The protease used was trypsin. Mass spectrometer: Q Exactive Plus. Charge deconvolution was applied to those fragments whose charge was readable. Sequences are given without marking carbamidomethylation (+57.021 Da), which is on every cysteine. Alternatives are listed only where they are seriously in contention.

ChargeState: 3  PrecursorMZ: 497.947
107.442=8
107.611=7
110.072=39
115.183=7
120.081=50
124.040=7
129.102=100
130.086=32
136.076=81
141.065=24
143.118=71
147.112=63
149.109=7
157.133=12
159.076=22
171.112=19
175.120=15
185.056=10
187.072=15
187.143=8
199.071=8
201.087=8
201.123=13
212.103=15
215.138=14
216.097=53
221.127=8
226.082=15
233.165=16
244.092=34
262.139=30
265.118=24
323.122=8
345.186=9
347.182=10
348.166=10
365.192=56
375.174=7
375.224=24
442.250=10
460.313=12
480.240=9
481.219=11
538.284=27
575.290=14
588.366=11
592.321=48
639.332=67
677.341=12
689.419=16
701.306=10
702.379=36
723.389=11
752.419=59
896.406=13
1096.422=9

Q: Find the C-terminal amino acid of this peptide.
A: The residue is lysine (K).

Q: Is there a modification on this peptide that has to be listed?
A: Nope.

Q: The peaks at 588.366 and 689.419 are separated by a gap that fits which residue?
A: They sit 101.053 apart, and that matches threonine (T) (residue mass 101.048).

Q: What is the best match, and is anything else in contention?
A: LNHINPNTGAVTIK (prob. 99%)

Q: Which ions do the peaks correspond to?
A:
147.112: y1
460.313: y4
588.366: y6
689.419: y7
365.192: b3
592.321: b5
345.186: b6²⁺
129.102: y1-H2O
130.086: y1-NH3
442.250: y9-NH3²⁺
347.182: b3-H2O
348.166: b3-NH3
575.290: b5-NH3
110.072: immonium H

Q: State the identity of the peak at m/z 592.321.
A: m/z 592.321 is identified as b5, representing the first 5 residues (LNHIN), charge 1+.

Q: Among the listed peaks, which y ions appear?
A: y1, y4, y6 and y7.